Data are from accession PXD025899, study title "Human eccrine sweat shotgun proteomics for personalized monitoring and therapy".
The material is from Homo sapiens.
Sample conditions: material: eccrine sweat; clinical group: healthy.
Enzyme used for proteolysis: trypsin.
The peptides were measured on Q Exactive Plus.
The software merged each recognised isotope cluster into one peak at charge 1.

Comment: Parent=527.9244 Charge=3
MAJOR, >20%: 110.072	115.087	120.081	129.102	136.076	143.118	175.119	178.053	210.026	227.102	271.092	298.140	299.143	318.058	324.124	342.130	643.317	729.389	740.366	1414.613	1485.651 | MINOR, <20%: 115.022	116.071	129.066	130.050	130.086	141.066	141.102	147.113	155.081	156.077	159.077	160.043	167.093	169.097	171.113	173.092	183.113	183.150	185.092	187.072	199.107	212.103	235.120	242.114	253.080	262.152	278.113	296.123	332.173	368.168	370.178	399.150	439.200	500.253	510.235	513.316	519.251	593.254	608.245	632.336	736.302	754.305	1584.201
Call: H[Carbamidomethyl]ENTSQVPLQESR
Assignment confidence: very weak
Other possibilities: [Carbamidomethyl]-HENTSQVPLQESR, very weak; HE[Carbamidomethyl]NTSQVPLQESR, very weak
Too few site-determining ions to place the modification firmly.
Observed mass: 1580.751 Da
Annotated peaks, assuming the first:
110.072 → immonium H
729.389 → y6
175.119 → y1
632.336 → y5
754.305 → b6
167.093 → a1
736.302 → b6-H2O
608.245 → b5-H2O
262.152 → y2
519.251 → y4